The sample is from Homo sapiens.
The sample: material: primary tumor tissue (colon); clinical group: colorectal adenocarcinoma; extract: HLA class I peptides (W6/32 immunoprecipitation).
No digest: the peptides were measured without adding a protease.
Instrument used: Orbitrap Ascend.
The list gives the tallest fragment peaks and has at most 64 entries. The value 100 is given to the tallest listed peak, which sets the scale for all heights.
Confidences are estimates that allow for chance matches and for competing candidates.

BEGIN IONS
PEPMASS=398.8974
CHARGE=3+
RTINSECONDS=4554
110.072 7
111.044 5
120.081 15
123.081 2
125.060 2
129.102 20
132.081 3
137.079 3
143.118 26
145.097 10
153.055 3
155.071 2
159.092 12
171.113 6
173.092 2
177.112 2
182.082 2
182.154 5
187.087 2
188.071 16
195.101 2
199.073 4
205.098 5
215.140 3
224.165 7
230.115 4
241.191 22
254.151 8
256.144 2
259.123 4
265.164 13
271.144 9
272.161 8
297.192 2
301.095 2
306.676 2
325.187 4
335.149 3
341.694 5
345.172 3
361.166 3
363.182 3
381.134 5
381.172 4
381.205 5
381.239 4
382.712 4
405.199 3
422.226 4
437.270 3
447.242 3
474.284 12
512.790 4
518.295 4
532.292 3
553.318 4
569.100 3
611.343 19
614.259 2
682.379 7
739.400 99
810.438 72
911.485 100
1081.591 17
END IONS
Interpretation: LGITAGAHRLW
Match confidence: near certain
Modifications: none
Mass error: +2.9 ppm
Share of listed intensity explained: 68%
Cleavages seen: 9 of 10
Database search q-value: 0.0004
From protein: Stearoyl-CoA desaturase (SCD, O00767)
Position in protein: 113-123
Protein's organism: Homo sapiens
Observed mass: 1193.670 Da
Assignments: 110.07 [imm H]; 143.12 [a2]; 145.10 [TA-CO internal]; 159.09 [imm W]; 171.11 [b2]; 173.09 [TA internal]; 187.09 [y1-H2O]; 205.10 [y1]; 215.14 [IT internal]; 230.12 [TAG internal]; 254.15 [GIT-H2O internal]; 272.16 [GIT internal]; 341.69 [y5^2]; 422.23 [GAHR internal]; 447.24 [y8-H2O^2]; 474.28 [y3]; 512.79 [y9^2]; 532.29 [y10-H2O^2]; 611.34 [y4]; 682.38 [y5]; 739.40 [y6]; 810.44 [y7]; 911.49 [y8]; 1081.59 [y10]